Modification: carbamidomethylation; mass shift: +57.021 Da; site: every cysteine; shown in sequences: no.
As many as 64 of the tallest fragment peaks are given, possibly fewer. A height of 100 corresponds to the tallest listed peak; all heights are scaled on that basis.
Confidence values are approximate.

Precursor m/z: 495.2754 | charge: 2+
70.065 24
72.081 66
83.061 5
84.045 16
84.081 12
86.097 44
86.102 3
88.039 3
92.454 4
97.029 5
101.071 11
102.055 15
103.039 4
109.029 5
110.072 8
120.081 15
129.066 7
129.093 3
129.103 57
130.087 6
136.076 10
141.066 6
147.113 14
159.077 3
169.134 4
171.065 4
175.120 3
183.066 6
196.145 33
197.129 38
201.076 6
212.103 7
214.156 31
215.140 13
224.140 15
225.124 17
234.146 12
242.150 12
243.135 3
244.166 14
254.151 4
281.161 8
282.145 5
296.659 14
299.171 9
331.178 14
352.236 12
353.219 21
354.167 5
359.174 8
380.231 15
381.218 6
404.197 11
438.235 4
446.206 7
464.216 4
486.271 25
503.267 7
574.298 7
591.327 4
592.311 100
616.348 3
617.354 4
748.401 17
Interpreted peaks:
y(1)+	147.113
y(2)+	234.146
y(3)+	381.218
y(4)+	438.235
y(6)+	592.311
y(6)++	296.659
y(8)+	748.401
b(2)+	242.150
b(3)+	299.171
y(1)-H2O+	129.103
y(1)-NH3+	130.087
y(6)-H2O+	574.298
b(2)-H2O+	224.140
b(2)-NH3+	225.124
b(3)-H2O+	281.161
b(3)-NH3+	282.145
b(4)-H2O+	380.231
b(7)-H2O+	591.327
a(1)+	101.071
a(2)+	214.156
p-H2O++	486.271
int VP-CO	169.134
int VP	197.129
int PGG	212.103
int GVP	254.151
int PGGF	359.174
int PGGFS	446.206
P immonium	70.065
V immonium	72.081
Q-NH3 immonium	84.045
K-NH3 immonium	84.081
L/I immonium	86.097
F immonium	120.081
Assignment: QLGVPGGFSK - 99%
Molecular formula: C45H72N12O13
Mass error: +2.1 ppm
Matched intensity: 72%
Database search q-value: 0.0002
Measured neutral mass: 988.536 Da

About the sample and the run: The proteins were cleaved with trypsin. Data were collected with HCD fragmentation on Q Exactive.